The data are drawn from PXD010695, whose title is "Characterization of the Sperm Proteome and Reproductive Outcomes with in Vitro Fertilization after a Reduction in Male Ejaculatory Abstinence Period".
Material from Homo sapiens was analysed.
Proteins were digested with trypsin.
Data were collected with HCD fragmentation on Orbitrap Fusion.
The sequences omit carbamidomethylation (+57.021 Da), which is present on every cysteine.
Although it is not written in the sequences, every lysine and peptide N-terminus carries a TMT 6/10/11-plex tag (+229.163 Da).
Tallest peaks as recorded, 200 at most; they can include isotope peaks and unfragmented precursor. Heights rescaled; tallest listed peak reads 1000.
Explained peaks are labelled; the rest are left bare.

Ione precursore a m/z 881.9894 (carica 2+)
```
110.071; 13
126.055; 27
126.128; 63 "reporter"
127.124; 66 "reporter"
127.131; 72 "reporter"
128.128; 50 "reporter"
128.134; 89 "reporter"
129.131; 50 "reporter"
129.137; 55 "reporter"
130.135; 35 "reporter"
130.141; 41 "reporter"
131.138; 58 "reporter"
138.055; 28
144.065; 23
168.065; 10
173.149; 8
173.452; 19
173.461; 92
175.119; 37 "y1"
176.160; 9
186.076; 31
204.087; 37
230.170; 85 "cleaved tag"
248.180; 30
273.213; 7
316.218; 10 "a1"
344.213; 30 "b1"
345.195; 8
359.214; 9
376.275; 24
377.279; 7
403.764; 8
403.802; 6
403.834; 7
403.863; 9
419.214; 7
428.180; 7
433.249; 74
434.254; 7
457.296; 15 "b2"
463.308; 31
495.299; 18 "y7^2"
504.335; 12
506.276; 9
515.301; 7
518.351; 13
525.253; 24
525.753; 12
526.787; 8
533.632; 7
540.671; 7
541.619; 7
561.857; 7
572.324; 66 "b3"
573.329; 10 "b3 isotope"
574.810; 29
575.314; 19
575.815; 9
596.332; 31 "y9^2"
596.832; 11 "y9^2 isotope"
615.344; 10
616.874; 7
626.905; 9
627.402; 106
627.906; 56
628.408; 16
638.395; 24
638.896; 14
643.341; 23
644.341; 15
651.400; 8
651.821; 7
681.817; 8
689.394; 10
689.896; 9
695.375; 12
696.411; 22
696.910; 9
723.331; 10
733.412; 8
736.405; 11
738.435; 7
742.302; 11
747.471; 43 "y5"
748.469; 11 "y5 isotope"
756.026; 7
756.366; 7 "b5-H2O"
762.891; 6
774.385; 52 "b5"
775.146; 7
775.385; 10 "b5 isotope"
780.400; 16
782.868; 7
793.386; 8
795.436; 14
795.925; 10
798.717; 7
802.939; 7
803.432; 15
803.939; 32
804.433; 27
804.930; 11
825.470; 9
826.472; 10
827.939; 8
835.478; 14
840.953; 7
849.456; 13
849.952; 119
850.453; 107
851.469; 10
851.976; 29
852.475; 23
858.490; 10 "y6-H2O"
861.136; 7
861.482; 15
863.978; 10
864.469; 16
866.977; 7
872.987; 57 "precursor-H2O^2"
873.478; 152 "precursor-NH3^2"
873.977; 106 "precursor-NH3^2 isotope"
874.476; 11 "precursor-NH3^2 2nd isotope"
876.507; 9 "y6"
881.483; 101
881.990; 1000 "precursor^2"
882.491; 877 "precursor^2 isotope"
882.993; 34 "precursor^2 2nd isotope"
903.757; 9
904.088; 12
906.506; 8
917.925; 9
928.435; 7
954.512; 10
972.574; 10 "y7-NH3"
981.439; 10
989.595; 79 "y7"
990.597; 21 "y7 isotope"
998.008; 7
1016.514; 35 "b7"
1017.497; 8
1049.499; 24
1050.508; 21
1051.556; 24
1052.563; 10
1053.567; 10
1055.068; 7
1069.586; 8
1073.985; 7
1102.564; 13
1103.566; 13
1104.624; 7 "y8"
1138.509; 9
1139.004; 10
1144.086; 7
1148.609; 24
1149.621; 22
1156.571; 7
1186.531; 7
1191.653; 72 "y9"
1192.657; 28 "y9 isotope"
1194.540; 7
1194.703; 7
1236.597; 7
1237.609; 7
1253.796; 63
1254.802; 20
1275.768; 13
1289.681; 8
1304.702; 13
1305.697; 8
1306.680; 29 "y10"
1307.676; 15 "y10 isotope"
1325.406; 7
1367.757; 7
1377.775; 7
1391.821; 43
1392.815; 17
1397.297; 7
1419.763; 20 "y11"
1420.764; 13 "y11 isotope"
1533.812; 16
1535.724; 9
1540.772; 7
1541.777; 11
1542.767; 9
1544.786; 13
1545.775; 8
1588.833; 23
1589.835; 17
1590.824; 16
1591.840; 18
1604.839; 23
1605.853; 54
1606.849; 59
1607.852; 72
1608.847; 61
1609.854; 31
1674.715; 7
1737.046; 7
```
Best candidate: NLDSDIEGSAKR
Assignment confidence: 99%
Theoretical neutral mass: 1761.9627 Da | Mass error: +0.9 ppm | Bond coverage: 8 of 11 | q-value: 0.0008 | Source protein: Dynein axonemal heavy chain 17 (DNAH17, Q9UFH2) | Taxon: Homo sapiens